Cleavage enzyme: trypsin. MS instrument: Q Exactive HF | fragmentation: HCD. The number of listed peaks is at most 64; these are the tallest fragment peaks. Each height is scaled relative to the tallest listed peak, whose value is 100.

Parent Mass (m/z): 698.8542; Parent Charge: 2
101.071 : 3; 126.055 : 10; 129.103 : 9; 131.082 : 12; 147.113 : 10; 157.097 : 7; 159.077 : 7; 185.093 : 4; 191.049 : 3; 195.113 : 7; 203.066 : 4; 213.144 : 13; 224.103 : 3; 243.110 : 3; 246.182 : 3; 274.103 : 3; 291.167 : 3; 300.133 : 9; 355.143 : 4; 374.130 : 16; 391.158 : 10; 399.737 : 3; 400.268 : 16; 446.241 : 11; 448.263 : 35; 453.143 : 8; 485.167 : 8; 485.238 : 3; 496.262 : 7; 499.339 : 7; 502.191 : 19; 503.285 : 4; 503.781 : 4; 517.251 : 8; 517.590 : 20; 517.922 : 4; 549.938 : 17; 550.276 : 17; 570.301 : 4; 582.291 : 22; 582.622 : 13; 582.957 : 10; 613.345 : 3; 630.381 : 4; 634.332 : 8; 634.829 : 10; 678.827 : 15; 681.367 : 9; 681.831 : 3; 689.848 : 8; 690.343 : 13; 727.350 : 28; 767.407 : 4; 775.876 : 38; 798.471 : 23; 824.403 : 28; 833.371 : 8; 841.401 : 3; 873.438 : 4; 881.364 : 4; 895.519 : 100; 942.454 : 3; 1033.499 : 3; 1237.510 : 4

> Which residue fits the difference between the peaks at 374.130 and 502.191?
Here the gap is 128.061, a match for glutamine (Q) with its residue mass of 128.059.

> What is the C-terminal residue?
Lysine, written K.

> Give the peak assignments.
895.519: y(8)+, 448.263: y(8)++, 798.471: y(7)+, 502.191: b(5)+, 400.268: y(3)+, 374.130: b(4)+, 690.343: precursor-NH3++, 147.113: y(1)+, 129.103: y(1)-H2O+, 300.133: int. GNQ, 689.848: precursor-H2O++, 485.167: b(5)-NH3+, 499.339: y(4)+, 496.262: int. PPAMV, 503.781: y(9)-NH3++, 630.381: y(5)+, 203.066: b(2)+, 399.737: y(7)++, 613.345: y(5)-NH3+, 101.071: Imm-Q

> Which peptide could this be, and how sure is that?
DSGNQPPAMVPRK
Assignment confidence: 99%

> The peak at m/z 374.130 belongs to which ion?
It is b(4)+ at m/z 374.130: the first 4 residues (DSGN), charge 1+.